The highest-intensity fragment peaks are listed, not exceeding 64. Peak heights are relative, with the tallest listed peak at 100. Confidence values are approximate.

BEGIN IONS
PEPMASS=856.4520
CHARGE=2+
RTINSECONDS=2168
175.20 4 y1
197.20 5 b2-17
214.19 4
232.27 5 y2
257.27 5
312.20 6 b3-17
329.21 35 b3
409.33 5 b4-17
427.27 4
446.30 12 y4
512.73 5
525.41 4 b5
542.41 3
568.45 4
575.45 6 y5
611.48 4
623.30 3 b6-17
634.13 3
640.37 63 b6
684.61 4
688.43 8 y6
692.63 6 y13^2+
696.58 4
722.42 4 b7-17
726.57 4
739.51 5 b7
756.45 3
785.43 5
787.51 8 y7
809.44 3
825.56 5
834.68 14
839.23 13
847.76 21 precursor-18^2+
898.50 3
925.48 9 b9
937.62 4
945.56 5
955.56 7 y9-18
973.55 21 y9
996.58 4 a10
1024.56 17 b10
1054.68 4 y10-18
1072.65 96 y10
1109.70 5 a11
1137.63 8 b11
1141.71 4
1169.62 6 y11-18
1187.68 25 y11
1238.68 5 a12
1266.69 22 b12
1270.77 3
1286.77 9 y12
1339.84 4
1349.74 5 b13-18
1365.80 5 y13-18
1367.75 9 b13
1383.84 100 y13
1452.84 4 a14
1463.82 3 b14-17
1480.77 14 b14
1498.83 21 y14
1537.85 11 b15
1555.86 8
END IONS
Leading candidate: GRDPVDVDAVIETIGR (confidence 0.99)
Mods: none; Share of listed intensity explained: 84%; Precursor neutral mass: 1710.889 Da; Residues the ladder does not order: G1-R2, D8-A9

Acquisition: Sample details: run type: fraction series; organism: Candidatus Nanohaloarchaeum antarcticus with Halorubrum lacusprofundi (enrichment co-culture); material: cells (whole cell protein extract); extract: SDS-PAGE gel slice, in-gel trypsin digest; fraction: gel slice 95-175 kDa. The peptides come from proteins digested with trypsin. The mass spectrometer was Orbitrap Fusion Lumos. Expect fragment mass errors of up to 0.5 m/z.